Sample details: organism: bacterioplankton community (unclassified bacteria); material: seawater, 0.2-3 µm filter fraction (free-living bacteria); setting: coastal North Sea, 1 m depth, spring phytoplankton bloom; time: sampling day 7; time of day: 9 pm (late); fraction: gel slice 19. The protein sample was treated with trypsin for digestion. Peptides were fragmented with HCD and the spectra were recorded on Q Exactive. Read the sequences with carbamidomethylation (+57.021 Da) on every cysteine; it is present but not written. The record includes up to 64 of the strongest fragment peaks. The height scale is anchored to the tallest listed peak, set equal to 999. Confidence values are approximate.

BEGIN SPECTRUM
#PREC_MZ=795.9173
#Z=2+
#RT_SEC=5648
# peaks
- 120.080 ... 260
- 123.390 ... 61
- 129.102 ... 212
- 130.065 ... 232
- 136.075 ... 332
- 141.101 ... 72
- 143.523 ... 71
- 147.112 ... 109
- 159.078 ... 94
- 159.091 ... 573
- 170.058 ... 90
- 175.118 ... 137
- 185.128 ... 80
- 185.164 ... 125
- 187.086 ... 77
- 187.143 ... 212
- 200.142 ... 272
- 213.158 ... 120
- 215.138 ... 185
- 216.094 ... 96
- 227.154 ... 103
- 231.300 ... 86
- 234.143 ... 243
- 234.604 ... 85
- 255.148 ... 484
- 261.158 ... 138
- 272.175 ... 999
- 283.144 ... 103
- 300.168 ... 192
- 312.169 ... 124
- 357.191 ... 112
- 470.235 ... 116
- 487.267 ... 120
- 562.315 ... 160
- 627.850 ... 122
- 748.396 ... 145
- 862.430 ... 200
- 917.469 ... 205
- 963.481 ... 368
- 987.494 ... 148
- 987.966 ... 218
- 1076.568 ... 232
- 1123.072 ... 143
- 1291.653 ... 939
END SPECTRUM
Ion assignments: y5 562.32 | y6 748.40 | y7 862.43 | y8 963.48 | y9 1076.57 | y12 1291.65 | b2 300.17 | b3 357.19 | y2-18 216.09 | a2 272.18 | internal TL-28 187.14 | internal TL 215.14 | immonium W 159.09
Possible peptides:
1. WLGGTLTNWKTVSQ 99%
Chemical formula: C73H111N19O21
Mass error: -0.1 ppm
Intensity explained: 48%
Observed mass: 1589.820 Da